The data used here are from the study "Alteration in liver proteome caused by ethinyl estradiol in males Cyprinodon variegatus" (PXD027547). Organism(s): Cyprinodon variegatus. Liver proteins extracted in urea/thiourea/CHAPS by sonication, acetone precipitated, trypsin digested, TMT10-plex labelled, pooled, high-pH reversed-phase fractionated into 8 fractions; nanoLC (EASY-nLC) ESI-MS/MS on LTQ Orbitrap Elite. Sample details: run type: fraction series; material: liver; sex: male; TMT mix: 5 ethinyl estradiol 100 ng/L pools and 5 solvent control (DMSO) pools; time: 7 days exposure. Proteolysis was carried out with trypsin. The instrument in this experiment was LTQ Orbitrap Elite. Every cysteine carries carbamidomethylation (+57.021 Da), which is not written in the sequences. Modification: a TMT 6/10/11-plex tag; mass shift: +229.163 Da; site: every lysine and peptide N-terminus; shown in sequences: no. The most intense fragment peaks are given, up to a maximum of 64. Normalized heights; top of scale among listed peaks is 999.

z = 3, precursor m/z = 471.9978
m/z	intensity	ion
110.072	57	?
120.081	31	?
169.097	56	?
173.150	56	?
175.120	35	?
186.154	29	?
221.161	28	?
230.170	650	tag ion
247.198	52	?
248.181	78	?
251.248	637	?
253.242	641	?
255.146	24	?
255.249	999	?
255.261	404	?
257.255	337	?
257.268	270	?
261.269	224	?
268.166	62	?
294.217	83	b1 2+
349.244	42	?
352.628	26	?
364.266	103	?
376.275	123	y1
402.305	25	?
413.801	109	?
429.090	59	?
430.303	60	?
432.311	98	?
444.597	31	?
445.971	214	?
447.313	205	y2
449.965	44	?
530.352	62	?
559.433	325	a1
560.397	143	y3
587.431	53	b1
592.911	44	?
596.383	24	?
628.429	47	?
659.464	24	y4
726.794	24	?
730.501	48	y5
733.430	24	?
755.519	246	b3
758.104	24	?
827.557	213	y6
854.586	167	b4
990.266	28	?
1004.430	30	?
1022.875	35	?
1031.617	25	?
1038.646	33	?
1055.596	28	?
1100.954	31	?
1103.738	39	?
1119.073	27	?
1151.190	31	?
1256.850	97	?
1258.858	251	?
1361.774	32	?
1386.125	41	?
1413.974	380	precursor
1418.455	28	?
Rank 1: KPAVIAK
Estimated probability: 99%
PTMs: only the fixed ones | Chemical formula: C58[13C]12H123N12[15N]3O14 | Mass error: +2.0 ppm | Explained intensity: 31% | Backbone bonds with an ion: 6 of 6 | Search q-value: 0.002 | Neutral mass: 1412.972 Da